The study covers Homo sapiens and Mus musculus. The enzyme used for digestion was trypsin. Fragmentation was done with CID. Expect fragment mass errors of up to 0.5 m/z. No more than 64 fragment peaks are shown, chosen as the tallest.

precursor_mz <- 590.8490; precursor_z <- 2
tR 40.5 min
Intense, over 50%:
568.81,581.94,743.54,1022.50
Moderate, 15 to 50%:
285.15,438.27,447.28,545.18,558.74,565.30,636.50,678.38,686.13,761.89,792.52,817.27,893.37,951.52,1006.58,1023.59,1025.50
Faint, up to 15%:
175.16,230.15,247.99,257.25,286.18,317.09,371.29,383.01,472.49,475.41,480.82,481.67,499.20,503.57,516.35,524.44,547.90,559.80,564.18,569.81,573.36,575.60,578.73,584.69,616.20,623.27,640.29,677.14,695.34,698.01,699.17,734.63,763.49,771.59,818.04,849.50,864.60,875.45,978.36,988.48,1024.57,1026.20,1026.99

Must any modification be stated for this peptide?
Yes, modified as follows: a TMT 6/10/11-plex tag on the N-terminus.

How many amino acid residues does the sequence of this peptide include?
It has 8 residues.

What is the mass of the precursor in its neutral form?
1179.683 Da, which is the difference m/z − 1.00728 multiplied by 2.

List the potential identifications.
(+229.16)-STFINTLR - 99%

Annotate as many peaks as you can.
  581.94 precursor-H2O^2
  893.37 b(6)
  565.30 b(3)
  1006.58 b(7)
  678.38 b(4)
  792.52 b(5)
  864.60 y(7)
  763.49 y(6)
  175.16 y(1)
  875.45 b(6)-H2O
  988.48 b(7)-H2O
  317.09 b(1)
  371.29 y(3)-H2O

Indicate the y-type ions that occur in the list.
y1, y6 and y7.

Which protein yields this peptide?
T-cell-specific guanine nucleotide triphosphate-binding protein 1 (Tgtp1, Q62293, Mus musculus), residues 70 to 77.